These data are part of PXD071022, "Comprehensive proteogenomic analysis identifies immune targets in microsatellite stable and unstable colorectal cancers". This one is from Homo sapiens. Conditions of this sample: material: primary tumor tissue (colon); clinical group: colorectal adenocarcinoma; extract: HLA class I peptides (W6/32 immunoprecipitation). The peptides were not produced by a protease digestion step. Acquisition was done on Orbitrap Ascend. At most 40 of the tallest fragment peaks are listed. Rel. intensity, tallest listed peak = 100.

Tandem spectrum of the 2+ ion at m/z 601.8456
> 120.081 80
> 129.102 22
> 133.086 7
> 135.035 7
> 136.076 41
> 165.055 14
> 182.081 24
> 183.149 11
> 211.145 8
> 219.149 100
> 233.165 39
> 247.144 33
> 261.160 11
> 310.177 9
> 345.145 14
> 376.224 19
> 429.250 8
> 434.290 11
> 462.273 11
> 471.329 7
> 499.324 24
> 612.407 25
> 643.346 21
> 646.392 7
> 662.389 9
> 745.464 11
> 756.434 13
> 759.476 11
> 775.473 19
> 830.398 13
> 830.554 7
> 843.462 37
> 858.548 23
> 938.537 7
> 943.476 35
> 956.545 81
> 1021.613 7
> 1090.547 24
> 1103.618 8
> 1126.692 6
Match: VFLSIKGIYY
Match probability: 99%
Alternatives: none
PTMs: none
Chemical formula: C61H91N11O14
Monoisotopic mass: 1201.6747 Da
Mass error: +1.6 ppm
Share of listed intensity explained: 66%
Cleavages seen: 8 of 9
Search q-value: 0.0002
From protein: Pescadillo homolog (PES1, O00541)
Precursor neutral mass: 1201.677 Da
Peak annotations:
182.081	y_1+
345.145	y_2+
643.346	y_5+
756.434	y_6+
843.462	y_7+
956.545	y_8+
1103.618	y_9+
247.144	b_2+
745.464	b_7+
858.548	b_8+
1021.613	b_9+
938.537	y_8-H2O+
429.250	b_4-H2O+
219.149	a_2+
830.554	a_8+
233.165	int. FL-CO
261.160	int. FL
462.273	int. KGIY
120.081	imm F
136.076	imm Y